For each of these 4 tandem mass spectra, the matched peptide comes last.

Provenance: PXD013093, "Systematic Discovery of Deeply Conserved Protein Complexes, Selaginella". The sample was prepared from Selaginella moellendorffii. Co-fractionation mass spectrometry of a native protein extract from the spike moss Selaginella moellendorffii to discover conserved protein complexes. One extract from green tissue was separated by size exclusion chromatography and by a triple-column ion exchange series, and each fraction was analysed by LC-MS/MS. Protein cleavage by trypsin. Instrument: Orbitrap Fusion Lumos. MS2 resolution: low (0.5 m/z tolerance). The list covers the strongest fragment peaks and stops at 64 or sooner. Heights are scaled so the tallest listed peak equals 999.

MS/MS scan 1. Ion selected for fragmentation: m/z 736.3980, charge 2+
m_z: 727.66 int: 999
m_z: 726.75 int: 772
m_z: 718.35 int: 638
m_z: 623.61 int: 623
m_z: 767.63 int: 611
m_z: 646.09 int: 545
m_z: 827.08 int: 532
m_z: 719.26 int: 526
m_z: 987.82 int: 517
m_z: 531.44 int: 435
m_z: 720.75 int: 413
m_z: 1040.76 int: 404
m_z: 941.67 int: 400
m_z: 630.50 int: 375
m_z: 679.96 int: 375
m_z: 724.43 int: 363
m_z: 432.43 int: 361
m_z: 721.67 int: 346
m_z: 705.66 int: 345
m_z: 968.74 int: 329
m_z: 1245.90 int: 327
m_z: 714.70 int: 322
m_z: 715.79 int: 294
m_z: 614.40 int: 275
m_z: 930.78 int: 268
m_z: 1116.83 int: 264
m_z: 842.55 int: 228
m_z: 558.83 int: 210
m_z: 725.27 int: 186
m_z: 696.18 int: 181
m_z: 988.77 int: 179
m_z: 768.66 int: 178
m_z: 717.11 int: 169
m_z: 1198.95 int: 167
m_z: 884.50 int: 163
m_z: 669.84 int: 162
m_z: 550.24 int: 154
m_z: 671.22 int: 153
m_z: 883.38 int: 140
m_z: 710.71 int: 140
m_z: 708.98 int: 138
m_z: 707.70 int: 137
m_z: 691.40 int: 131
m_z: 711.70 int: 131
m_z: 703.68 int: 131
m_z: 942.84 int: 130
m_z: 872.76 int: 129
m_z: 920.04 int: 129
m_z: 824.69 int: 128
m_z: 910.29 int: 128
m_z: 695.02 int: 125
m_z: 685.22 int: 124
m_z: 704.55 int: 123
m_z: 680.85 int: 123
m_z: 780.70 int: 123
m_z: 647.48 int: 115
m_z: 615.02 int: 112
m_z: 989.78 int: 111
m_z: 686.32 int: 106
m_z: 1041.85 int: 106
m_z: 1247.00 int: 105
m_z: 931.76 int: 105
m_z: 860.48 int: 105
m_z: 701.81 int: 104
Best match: LLEEGYHVVGTVR - very strong, 99%
Intensity explained: 45%
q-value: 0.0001
Neutral mass: 1470.781 Da
Assignments:
m_z: 727.66 int: 999 ion: prec-H2O++
m_z: 726.75 int: 772 ion: none
m_z: 718.35 int: 638 ion: none
m_z: 623.61 int: 623 ion: y11++
m_z: 767.63 int: 611 ion: y7
m_z: 646.09 int: 545 ion: none
m_z: 827.08 int: 532 ion: none
m_z: 719.26 int: 526 ion: none
m_z: 987.82 int: 517 ion: y9
m_z: 531.44 int: 435 ion: y5
m_z: 720.75 int: 413 ion: none
m_z: 1040.76 int: 404 ion: b9
m_z: 941.67 int: 400 ion: b8
m_z: 630.50 int: 375 ion: y6
m_z: 679.96 int: 375 ion: y12++
m_z: 724.43 int: 363 ion: none
m_z: 432.43 int: 361 ion: y4
m_z: 721.67 int: 346 ion: none
m_z: 705.66 int: 345 ion: b6
m_z: 968.74 int: 329 ion: none
m_z: 1245.90 int: 327 ion: y11
m_z: 714.70 int: 322 ion: none
m_z: 715.79 int: 294 ion: none
m_z: 614.40 int: 275 ion: none
m_z: 930.78 int: 268 ion: y8
m_z: 1116.83 int: 264 ion: y10
m_z: 842.55 int: 228 ion: b7
m_z: 558.83 int: 210 ion: none
m_z: 725.27 int: 186 ion: none
m_z: 696.18 int: 181 ion: none
m_z: 988.77 int: 179 ion: y9 13C
m_z: 768.66 int: 178 ion: y7 13C
m_z: 717.11 int: 169 ion: none
m_z: 1198.95 int: 167 ion: b11
m_z: 884.50 int: 163 ion: none
m_z: 669.84 int: 162 ion: none
m_z: 550.24 int: 154 ion: none
m_z: 671.22 int: 153 ion: none
m_z: 883.38 int: 140 ion: none
m_z: 710.71 int: 140 ion: none
m_z: 708.98 int: 138 ion: none
m_z: 707.70 int: 137 ion: none
m_z: 691.40 int: 131 ion: none
m_z: 711.70 int: 131 ion: none
m_z: 703.68 int: 131 ion: none
m_z: 942.84 int: 130 ion: b8 13C
m_z: 872.76 int: 129 ion: none
m_z: 920.04 int: 129 ion: none
m_z: 824.69 int: 128 ion: b7-H2O
m_z: 910.29 int: 128 ion: none
m_z: 695.02 int: 125 ion: none
m_z: 685.22 int: 124 ion: none
m_z: 704.55 int: 123 ion: none
m_z: 680.85 int: 123 ion: none
m_z: 780.70 int: 123 ion: none
m_z: 647.48 int: 115 ion: none
m_z: 615.02 int: 112 ion: none
m_z: 989.78 int: 111 ion: none
m_z: 686.32 int: 106 ion: none
m_z: 1041.85 int: 106 ion: b9 13C
m_z: 1247.00 int: 105 ion: y11 13C
m_z: 931.76 int: 105 ion: y8 13C
m_z: 860.48 int: 105 ion: none
m_z: 701.81 int: 104 ion: none

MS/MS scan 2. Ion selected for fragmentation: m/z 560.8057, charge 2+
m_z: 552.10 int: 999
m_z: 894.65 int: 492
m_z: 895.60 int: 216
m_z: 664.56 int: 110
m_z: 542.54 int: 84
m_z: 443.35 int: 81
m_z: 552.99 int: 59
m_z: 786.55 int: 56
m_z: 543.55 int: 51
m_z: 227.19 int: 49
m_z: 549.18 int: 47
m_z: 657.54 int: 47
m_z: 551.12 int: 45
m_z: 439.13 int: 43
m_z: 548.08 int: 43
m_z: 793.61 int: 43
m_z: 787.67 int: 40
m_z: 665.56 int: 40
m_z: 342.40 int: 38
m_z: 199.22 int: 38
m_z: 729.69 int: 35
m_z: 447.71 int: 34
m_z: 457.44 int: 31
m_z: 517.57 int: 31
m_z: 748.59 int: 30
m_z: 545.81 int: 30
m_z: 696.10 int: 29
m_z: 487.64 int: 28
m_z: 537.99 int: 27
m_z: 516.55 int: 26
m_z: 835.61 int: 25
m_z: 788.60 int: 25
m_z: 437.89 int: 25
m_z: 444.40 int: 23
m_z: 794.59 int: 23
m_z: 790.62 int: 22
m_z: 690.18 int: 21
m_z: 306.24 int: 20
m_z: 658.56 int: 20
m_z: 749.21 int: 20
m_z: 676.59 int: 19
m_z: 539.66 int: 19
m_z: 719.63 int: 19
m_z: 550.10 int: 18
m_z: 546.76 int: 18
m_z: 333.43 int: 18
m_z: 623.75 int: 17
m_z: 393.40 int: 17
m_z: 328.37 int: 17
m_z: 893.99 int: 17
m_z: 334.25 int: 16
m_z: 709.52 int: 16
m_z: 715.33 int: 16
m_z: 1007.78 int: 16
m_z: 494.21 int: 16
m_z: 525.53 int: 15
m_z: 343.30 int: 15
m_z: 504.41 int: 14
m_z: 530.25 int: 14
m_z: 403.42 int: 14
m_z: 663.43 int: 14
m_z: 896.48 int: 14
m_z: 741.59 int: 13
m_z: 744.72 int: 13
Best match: LLTEPFSWK - strong, 95%
Intensity explained: 56%
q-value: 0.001
Neutral mass: 1119.597 Da
Assignments:
m_z: 552.10 int: 999 ion: prec-H2O++
m_z: 894.65 int: 492 ion: y7
m_z: 895.60 int: 216 ion: y7 13C
m_z: 664.56 int: 110 ion: y5
m_z: 542.54 int: 84 ion: none
m_z: 443.35 int: 81 ion: none
m_z: 552.99 int: 59 ion: none
m_z: 786.55 int: 56 ion: none
m_z: 543.55 int: 51 ion: none
m_z: 227.19 int: 49 ion: none
m_z: 549.18 int: 47 ion: none
m_z: 657.54 int: 47 ion: none
m_z: 551.12 int: 45 ion: none
m_z: 439.13 int: 43 ion: none
m_z: 548.08 int: 43 ion: none
m_z: 793.61 int: 43 ion: y6
m_z: 787.67 int: 40 ion: none
m_z: 665.56 int: 40 ion: y5 13C
m_z: 342.40 int: 38 ion: none
m_z: 199.22 int: 38 ion: none
m_z: 729.69 int: 35 ion: none
m_z: 447.71 int: 34 ion: none
m_z: 457.44 int: 31 ion: b4
m_z: 517.57 int: 31 ion: none
m_z: 748.59 int: 30 ion: none
m_z: 545.81 int: 30 ion: none
m_z: 696.10 int: 29 ion: none
m_z: 487.64 int: 28 ion: none
m_z: 537.99 int: 27 ion: none
m_z: 516.55 int: 26 ion: none
m_z: 835.61 int: 25 ion: none
m_z: 788.60 int: 25 ion: b7
m_z: 437.89 int: 25 ion: none
m_z: 444.40 int: 23 ion: none
m_z: 794.59 int: 23 ion: y6 13C
m_z: 790.62 int: 22 ion: none
m_z: 690.18 int: 21 ion: none
m_z: 306.24 int: 20 ion: none
m_z: 658.56 int: 20 ion: none
m_z: 749.21 int: 20 ion: none
m_z: 676.59 int: 19 ion: none
m_z: 539.66 int: 19 ion: none
m_z: 719.63 int: 19 ion: none
m_z: 550.10 int: 18 ion: none
m_z: 546.76 int: 18 ion: none
m_z: 333.43 int: 18 ion: none
m_z: 623.75 int: 17 ion: none
m_z: 393.40 int: 17 ion: none
m_z: 328.37 int: 17 ion: none
m_z: 893.99 int: 17 ion: none
m_z: 334.25 int: 16 ion: none
m_z: 709.52 int: 16 ion: none
m_z: 715.33 int: 16 ion: none
m_z: 1007.78 int: 16 ion: none
m_z: 494.21 int: 16 ion: none
m_z: 525.53 int: 15 ion: none
m_z: 343.30 int: 15 ion: none
m_z: 504.41 int: 14 ion: none
m_z: 530.25 int: 14 ion: none
m_z: 403.42 int: 14 ion: none
m_z: 663.43 int: 14 ion: none
m_z: 896.48 int: 14 ion: none
m_z: 741.59 int: 13 ion: none
m_z: 744.72 int: 13 ion: none

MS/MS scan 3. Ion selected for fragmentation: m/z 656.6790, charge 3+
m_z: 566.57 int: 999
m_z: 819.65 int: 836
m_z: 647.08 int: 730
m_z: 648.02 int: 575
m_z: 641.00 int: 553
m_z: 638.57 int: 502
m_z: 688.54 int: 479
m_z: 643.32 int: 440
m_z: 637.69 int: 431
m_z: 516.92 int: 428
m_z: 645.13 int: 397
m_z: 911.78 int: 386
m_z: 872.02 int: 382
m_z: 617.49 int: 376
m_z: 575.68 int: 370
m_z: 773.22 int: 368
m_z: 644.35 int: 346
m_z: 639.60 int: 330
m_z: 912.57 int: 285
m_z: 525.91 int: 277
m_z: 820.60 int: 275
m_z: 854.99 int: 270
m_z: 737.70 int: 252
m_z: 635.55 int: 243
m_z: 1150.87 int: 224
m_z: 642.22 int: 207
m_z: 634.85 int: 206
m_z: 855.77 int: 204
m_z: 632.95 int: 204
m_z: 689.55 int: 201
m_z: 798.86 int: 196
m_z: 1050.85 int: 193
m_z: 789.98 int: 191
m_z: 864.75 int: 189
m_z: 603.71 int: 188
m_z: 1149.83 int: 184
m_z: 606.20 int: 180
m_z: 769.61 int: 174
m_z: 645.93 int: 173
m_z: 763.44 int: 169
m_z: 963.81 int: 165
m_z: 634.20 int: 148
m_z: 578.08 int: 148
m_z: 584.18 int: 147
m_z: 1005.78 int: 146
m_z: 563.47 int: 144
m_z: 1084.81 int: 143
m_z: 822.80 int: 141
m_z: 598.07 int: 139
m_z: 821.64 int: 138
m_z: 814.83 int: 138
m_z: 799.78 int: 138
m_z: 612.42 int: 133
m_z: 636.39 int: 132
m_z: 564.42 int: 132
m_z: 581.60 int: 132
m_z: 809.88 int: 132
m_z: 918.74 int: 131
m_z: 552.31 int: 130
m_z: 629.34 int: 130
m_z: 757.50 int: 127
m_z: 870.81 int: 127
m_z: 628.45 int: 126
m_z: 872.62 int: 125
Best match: YPLNFTQVSVMADEILK - strong, 90%
Intensity explained: 38%
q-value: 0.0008
Neutral mass: 1967.015 Da
Assignments:
m_z: 566.57 int: 999 ion: b10-H2O++
m_z: 819.65 int: 836 ion: y7
m_z: 647.08 int: 730 ion: none
m_z: 648.02 int: 575 ion: none
m_z: 641.00 int: 553 ion: b11++
m_z: 638.57 int: 502 ion: none
m_z: 688.54 int: 479 ion: y6
m_z: 643.32 int: 440 ion: none
m_z: 637.69 int: 431 ion: none
m_z: 516.92 int: 428 ion: b9-H2O++
m_z: 645.13 int: 397 ion: none
m_z: 911.78 int: 386 ion: b16++
m_z: 872.02 int: 382 ion: none
m_z: 617.49 int: 376 ion: y5
m_z: 575.68 int: 370 ion: b10++
m_z: 773.22 int: 368 ion: none
m_z: 644.35 int: 346 ion: none
m_z: 639.60 int: 330 ion: none
m_z: 912.57 int: 285 ion: none
m_z: 525.91 int: 277 ion: b9++
m_z: 820.60 int: 275 ion: y7 13C
m_z: 854.99 int: 270 ion: none
m_z: 737.70 int: 252 ion: none
m_z: 635.55 int: 243 ion: b5
m_z: 1150.87 int: 224 ion: none
m_z: 642.22 int: 207 ion: none
m_z: 634.85 int: 206 ion: none
m_z: 855.77 int: 204 ion: none
m_z: 632.95 int: 204 ion: none
m_z: 689.55 int: 201 ion: y6 13C
m_z: 798.86 int: 196 ion: b14++
m_z: 1050.85 int: 193 ion: none
m_z: 789.98 int: 191 ion: none
m_z: 864.75 int: 189 ion: b7
m_z: 603.71 int: 188 ion: none
m_z: 1149.83 int: 184 ion: b10
m_z: 606.20 int: 180 ion: none
m_z: 769.61 int: 174 ion: none
m_z: 645.93 int: 173 ion: none
m_z: 763.44 int: 169 ion: none
m_z: 963.81 int: 165 ion: none
m_z: 634.20 int: 148 ion: none
m_z: 578.08 int: 148 ion: none
m_z: 584.18 int: 147 ion: none
m_z: 1005.78 int: 146 ion: y9
m_z: 563.47 int: 144 ion: none
m_z: 1084.81 int: 143 ion: none
m_z: 822.80 int: 141 ion: none
m_z: 598.07 int: 139 ion: none
m_z: 821.64 int: 138 ion: none
m_z: 814.83 int: 138 ion: none
m_z: 799.78 int: 138 ion: none
m_z: 612.42 int: 133 ion: none
m_z: 636.39 int: 132 ion: b5 13C
m_z: 564.42 int: 132 ion: none
m_z: 581.60 int: 132 ion: none
m_z: 809.88 int: 132 ion: none
m_z: 918.74 int: 131 ion: y8
m_z: 552.31 int: 130 ion: none
m_z: 629.34 int: 130 ion: none
m_z: 757.50 int: 127 ion: none
m_z: 870.81 int: 127 ion: none
m_z: 628.45 int: 126 ion: none
m_z: 872.62 int: 125 ion: none

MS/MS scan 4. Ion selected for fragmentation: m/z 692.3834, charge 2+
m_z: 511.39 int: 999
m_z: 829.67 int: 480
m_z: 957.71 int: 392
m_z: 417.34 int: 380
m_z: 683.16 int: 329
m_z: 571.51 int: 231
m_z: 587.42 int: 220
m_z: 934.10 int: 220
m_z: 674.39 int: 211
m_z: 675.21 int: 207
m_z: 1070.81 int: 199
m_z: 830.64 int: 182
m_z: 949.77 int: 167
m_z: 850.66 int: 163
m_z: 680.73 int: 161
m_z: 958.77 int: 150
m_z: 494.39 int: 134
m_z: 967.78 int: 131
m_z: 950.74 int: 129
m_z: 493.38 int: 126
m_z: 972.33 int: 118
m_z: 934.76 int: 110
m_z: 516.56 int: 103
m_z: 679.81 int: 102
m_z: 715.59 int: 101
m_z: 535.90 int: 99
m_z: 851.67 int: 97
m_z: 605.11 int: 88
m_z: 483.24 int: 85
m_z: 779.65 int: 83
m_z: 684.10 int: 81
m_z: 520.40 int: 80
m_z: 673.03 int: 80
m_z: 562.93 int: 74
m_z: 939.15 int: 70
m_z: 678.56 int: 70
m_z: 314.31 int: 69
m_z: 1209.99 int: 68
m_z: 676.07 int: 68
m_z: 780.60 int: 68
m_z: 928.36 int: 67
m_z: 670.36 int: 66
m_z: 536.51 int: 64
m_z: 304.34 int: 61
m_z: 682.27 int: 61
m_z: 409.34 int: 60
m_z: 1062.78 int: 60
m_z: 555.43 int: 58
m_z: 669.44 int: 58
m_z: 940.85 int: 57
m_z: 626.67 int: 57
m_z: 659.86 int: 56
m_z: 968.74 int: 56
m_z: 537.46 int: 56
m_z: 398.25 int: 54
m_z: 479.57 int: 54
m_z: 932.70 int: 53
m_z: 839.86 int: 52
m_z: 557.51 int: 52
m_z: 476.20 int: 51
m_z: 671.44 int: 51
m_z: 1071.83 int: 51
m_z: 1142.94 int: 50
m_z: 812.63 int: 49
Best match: ELALQNQAVLER - very strong, 99%
Intensity explained: 51%
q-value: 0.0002
Neutral mass: 1382.752 Da
Assignments:
m_z: 511.39 int: 999 ion: none
m_z: 829.67 int: 480 ion: y7
m_z: 957.71 int: 392 ion: y8
m_z: 417.34 int: 380 ion: y3
m_z: 683.16 int: 329 ion: prec-H2O++
m_z: 571.51 int: 231 ion: y10++
m_z: 587.42 int: 220 ion: y5
m_z: 934.10 int: 220 ion: none
m_z: 674.39 int: 211 ion: none
m_z: 675.21 int: 207 ion: none
m_z: 1070.81 int: 199 ion: y9
m_z: 830.64 int: 182 ion: y7 13C
m_z: 949.77 int: 167 ion: b9-H2O
m_z: 850.66 int: 163 ion: b8-H2O
m_z: 680.73 int: 161 ion: none
m_z: 958.77 int: 150 ion: y8 13C
m_z: 494.39 int: 134 ion: none
m_z: 967.78 int: 131 ion: b9
m_z: 950.74 int: 129 ion: b9-H2O 13C
m_z: 493.38 int: 126 ion: none
m_z: 972.33 int: 118 ion: none
m_z: 934.76 int: 110 ion: none
m_z: 516.56 int: 103 ion: y4
m_z: 679.81 int: 102 ion: none
m_z: 715.59 int: 101 ion: y6
m_z: 535.90 int: 99 ion: y9++
m_z: 851.67 int: 97 ion: b8-H2O 13C
m_z: 605.11 int: 88 ion: none
m_z: 483.24 int: 85 ion: none
m_z: 779.65 int: 83 ion: b7-H2O
m_z: 684.10 int: 81 ion: none
m_z: 520.40 int: 80 ion: none
m_z: 673.03 int: 80 ion: none
m_z: 562.93 int: 74 ion: none
m_z: 939.15 int: 70 ion: none
m_z: 678.56 int: 70 ion: none
m_z: 314.31 int: 69 ion: b3
m_z: 1209.99 int: 68 ion: none
m_z: 676.07 int: 68 ion: none
m_z: 780.60 int: 68 ion: none
m_z: 928.36 int: 67 ion: none
m_z: 670.36 int: 66 ion: none
m_z: 536.51 int: 64 ion: none
m_z: 304.34 int: 61 ion: y2
m_z: 682.27 int: 61 ion: none
m_z: 409.34 int: 60 ion: b4-H2O
m_z: 1062.78 int: 60 ion: b10-H2O
m_z: 555.43 int: 58 ion: b5
m_z: 669.44 int: 58 ion: b6
m_z: 940.85 int: 57 ion: none
m_z: 626.67 int: 57 ion: none
m_z: 659.86 int: 56 ion: none
m_z: 968.74 int: 56 ion: b9 13C
m_z: 537.46 int: 56 ion: none
m_z: 398.25 int: 54 ion: none
m_z: 479.57 int: 54 ion: y8++
m_z: 932.70 int: 53 ion: none
m_z: 839.86 int: 52 ion: none
m_z: 557.51 int: 52 ion: none
m_z: 476.20 int: 51 ion: none
m_z: 671.44 int: 51 ion: none
m_z: 1071.83 int: 51 ion: y9 13C
m_z: 1142.94 int: 50 ion: none
m_z: 812.63 int: 49 ion: y7-NH3